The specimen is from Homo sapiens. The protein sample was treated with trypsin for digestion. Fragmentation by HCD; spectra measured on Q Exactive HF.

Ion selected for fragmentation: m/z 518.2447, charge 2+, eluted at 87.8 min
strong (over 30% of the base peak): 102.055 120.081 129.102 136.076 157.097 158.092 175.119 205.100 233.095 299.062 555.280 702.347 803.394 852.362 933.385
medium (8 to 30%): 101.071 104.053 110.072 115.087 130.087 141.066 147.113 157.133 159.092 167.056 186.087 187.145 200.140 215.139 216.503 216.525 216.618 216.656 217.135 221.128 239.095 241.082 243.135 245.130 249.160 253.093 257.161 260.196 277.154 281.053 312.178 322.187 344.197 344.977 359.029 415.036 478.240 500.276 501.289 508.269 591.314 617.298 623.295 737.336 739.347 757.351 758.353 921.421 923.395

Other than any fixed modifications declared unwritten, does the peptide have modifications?
Modifications to report: none.

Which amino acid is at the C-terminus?
R = arginine.

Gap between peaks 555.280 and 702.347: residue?
A difference of 147.067 is observed; it matches phenylalanine (F), residue mass 147.068.

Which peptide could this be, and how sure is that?
TMTFGWHR, confident

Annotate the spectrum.
175.119: y1+ +R, 312.178: y2+ +H, 555.280: y4+ +GW, 702.347: y5+ +F, 803.394: y6+ +T, 233.095: b2+ +TM, 158.092: y1-NH3+, 205.100: a2+, 104.053: imm. M, 110.072: imm. H, 120.081: imm. F, 159.092: imm. W
Looks chimeric with: NADNDWFR (2+), giving 186.087: b2+, 322.187: y2+, 508.269: y3+, 623.295: y4+, 737.336: y5+, 852.362: y6+, 923.395: y7+